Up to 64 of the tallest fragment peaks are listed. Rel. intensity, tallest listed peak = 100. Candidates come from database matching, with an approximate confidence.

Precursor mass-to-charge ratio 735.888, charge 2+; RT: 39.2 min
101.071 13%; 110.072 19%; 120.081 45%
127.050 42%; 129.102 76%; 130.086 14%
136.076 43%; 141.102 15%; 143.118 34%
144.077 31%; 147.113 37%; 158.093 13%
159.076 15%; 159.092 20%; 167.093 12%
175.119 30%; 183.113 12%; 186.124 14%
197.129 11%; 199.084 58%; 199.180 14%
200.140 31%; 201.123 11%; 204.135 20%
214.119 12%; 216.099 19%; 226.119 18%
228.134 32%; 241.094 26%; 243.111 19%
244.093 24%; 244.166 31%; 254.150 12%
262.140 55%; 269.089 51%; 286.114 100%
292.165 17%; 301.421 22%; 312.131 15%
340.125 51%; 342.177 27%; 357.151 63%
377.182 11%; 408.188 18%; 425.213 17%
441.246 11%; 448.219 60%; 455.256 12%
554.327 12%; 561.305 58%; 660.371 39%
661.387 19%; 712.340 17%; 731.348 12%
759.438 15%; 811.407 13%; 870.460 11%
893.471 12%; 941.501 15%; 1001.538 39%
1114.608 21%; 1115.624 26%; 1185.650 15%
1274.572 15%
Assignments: 147.113 y_1 +K | 262.140 y_2 +D | 448.219 y_3 +W | 561.305 y_4 +L | 660.371 y_5 +V | 759.438 y_6 +V | 1001.538 y_8 +NQ | 1114.608 y_9 +L | 1185.650 y_10 +A | 286.114 b_2 +[Carbamidomethyl]-NN | 357.151 b_3 +A | 712.340 b_6 +LNQ | 811.407 b_7 +V | 129.102 y_1-H2O | 130.086 y_1-NH3 | 870.460 y_7-NH3 | 269.089 b_2-NH3 | 340.125 b_3-NH3 | 144.077 a_1 | 200.140 LN-CO internal | 228.134 LN internal | 243.111 NQ internal | 342.177 NQV internal | 441.246 NQVV internal | 101.071 imm(Q) | 159.092 imm(W)
Assignment: [Carbamidomethyl]-NNALNQVVLWDK
Confidence: medium, 65%
Next best: none found
Precursor neutral mass: 1469.761 Da

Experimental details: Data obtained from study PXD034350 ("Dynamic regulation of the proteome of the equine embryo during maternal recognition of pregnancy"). The specimen is from Equus caballus. Recorded for this sample: material: embryo (conceptus). Digestion of the proteins employed trypsin. Instrument: Q Exactive HF, HCD.